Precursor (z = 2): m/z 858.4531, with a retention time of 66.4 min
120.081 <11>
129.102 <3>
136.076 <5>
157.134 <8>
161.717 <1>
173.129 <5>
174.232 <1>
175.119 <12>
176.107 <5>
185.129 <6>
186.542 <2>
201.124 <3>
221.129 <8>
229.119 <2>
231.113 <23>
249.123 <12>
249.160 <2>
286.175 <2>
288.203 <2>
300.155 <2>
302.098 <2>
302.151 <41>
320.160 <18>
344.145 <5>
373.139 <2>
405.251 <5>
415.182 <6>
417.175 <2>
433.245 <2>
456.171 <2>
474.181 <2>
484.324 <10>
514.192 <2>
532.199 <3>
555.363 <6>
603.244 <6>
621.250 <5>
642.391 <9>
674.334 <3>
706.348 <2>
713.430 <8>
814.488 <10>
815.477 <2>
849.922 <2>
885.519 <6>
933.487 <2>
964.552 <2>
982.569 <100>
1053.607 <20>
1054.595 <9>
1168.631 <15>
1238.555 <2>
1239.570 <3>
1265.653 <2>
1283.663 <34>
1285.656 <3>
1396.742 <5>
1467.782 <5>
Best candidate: FTAIDDAPATASAPVIR (confidence 99%)
PTMs: none; Molecular formula: C76H122N20O25; Monoisotopic mass: 1714.8890 Da; Matched intensity: 82%; Bond coverage: 13 of 16; From protein: beta-N-acetylhexosaminidase (Pden_1868, A1B371); Position in protein: 213-229; Species: Paracoccus denitrificans; Order not shown by the fragments: F1-T2, A9-T10, P14-V15
Assigned peaks: 175.119 y1, 288.203 y2, 484.324 y4, 555.363 y5, 642.391 y6, 713.430 y7, 885.519 y9, 982.569 y10, 1053.607 y11, 1168.631 y12, 1283.663 y13, 1396.742 y14, 1467.782 y15, 249.123 b2, 320.160 b3, 433.245 b4, 964.552 y10-18, 1265.653 y13-18, 231.113 b2-18, 302.151 b3-18, 221.129 a2, 405.251 a4, 157.134 int AI-28, 185.129 int AI, 201.124 int ID-28, 229.119 int ID, 286.175 int TAI, 300.155 int AID, 302.098 int DDA, 344.145 int IDD, 415.182 int AIDD, 120.081 imm(F)

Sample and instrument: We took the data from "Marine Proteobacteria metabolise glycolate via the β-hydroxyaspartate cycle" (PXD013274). Sampled organism(s): Paracoccus denitrificans PD1222. Sample details: strain: PD1222; material: cells; time: mid-exponential phase; extract: SDS lysate, tryptic peptides (SP3). Cleaved with trypsin. Instrument | Q Exactive.